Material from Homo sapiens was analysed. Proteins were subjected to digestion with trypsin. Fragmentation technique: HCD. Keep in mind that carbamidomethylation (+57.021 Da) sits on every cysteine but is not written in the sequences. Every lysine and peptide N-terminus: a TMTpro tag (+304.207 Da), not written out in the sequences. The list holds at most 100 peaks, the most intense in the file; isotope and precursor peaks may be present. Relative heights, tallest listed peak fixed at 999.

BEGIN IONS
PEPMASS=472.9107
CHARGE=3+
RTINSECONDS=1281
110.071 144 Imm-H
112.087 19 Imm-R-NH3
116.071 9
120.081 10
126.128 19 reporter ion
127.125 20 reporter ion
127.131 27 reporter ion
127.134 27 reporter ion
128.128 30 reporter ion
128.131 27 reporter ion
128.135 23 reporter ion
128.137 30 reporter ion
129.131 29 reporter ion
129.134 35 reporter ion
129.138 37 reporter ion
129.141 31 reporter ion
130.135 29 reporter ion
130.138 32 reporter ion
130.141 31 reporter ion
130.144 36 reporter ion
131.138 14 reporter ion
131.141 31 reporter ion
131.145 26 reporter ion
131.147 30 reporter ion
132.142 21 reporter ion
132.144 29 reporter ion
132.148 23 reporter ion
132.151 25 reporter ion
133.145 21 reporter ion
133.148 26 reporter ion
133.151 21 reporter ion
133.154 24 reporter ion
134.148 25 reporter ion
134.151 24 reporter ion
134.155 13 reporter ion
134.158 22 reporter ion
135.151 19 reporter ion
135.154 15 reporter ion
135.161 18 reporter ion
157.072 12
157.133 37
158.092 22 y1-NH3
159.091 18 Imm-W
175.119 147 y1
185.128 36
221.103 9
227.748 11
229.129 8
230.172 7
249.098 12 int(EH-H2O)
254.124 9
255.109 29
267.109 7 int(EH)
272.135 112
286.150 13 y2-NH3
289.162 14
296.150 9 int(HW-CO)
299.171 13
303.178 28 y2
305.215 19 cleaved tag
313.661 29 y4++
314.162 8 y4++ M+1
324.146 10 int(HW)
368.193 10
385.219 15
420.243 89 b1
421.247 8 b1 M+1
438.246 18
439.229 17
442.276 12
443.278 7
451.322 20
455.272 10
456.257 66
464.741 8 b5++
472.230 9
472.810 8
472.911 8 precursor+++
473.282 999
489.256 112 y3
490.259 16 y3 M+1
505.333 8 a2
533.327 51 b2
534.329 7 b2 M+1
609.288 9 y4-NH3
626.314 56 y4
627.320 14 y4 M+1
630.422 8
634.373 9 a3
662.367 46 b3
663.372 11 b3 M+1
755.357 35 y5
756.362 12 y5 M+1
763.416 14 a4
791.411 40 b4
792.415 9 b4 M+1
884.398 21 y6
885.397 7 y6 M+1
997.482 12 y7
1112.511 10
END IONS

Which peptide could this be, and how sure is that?
DLEEHWQR (prob. 99%)

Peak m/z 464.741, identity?
Peak at m/z 464.741, assigned b5++: the first 5 residues (DLEEH), charge 2+.

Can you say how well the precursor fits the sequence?
Taking 472.9112 as the calculated m/z, the error equals -1.1 ppm.